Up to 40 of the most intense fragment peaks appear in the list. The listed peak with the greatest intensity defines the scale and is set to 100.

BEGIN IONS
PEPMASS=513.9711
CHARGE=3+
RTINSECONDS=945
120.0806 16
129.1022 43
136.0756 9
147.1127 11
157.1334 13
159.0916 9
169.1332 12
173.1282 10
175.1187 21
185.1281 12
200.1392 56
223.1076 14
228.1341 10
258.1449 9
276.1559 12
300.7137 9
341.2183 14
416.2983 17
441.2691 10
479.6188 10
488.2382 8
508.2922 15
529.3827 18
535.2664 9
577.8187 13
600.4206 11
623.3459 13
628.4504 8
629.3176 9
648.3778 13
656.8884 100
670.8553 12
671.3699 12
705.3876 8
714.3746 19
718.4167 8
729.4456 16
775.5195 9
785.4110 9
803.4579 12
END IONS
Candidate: NILREGQEAILKR
Probability correct: 0.99
Alternatives: none
Mods: none | Precursor error: +1.4 ppm | Share of listed intensity explained: 48% | Backbone bonds with an ion: 6 of 12 | Measured neutral mass: 1538.891 Da
Explained peaks:
int(AI-28) 157.1334
y1 175.1187
int(AI) 185.1281
a2 200.1392
b2 228.1341
y5^2 300.7137
b3 341.2183
y3 416.2983
prec-17^3 508.2922
y4 529.3827
y5 600.4206
y11-17^2 648.3778
y11^2 656.8884

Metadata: The sample is from Mus musculus. Recorded for this sample: material: chromatoid body from testis; genotype: Smg6 germ-cell conditional knockout (Ngn3-Cre); extract: DDX4 immunoprecipitation (chromatoid body isolation). Digested with trypsin. These are HCD spectra acquired on LTQ Orbitrap Elite.